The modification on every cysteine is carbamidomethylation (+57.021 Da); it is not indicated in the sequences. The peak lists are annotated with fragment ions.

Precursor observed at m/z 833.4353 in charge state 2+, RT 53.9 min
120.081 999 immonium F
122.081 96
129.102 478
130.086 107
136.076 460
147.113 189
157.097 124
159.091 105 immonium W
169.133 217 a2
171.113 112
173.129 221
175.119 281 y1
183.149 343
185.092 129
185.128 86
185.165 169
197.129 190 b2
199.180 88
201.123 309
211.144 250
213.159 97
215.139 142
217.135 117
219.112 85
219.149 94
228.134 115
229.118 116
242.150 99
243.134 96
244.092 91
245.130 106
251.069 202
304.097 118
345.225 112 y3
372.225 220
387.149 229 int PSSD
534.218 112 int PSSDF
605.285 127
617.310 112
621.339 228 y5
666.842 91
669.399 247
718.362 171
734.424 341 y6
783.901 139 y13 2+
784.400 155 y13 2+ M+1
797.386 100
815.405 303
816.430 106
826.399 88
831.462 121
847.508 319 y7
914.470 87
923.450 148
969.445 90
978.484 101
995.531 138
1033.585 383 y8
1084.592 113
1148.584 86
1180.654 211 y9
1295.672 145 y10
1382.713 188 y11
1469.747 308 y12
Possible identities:
1. VPSSDFWIIFEGIR (firm)
Monoisotopic mass: 1664.8562 Da | Explained intensity: 40% | Neutral mass: 1664.856 Da

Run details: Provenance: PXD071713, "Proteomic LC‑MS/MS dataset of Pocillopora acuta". Sample from Pocillopora acuta. Proteins were cut into peptides with trypsin. Which instrument and fragmentation? Q Exactive HF and HCD.